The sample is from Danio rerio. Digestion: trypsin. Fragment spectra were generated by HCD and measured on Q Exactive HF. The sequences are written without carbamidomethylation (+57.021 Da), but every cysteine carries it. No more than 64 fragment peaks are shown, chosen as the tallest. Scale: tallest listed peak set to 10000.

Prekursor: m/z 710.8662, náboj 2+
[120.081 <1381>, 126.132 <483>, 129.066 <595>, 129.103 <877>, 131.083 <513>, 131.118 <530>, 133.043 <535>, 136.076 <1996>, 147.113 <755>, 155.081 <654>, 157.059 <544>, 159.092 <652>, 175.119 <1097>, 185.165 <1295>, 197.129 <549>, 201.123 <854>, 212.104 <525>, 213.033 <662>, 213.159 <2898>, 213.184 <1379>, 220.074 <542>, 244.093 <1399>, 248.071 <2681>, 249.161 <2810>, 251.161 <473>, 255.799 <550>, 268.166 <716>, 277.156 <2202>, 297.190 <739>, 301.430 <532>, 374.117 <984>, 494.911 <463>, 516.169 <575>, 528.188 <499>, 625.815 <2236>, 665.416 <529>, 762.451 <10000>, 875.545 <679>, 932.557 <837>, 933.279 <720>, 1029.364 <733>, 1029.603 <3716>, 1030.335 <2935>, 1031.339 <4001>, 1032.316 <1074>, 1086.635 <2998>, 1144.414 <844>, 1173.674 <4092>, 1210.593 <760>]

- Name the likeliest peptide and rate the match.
  SCSGPGLPLYTLR
Assignment confidence: 99%
Not ruled out: -

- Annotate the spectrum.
  133.043 -> imm(C(cam)), 136.076 -> imm(Y), 155.081 -> int GP, 175.119 -> y1, 212.104 -> int GPG, 220.074 -> a2, 248.071 -> b2, 249.161 -> int LY-CO, 268.166 -> int PGL, 277.156 -> int LY, 374.117 -> b4-H2O, 528.188 -> b6-H2O, 762.451 -> y6, 875.545 -> y7, 932.557 -> y8, 1029.603 -> y9, 1086.635 -> y10, 1173.674 -> y11

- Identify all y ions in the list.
  y1, y6, y7, y8, y9, y10 and y11.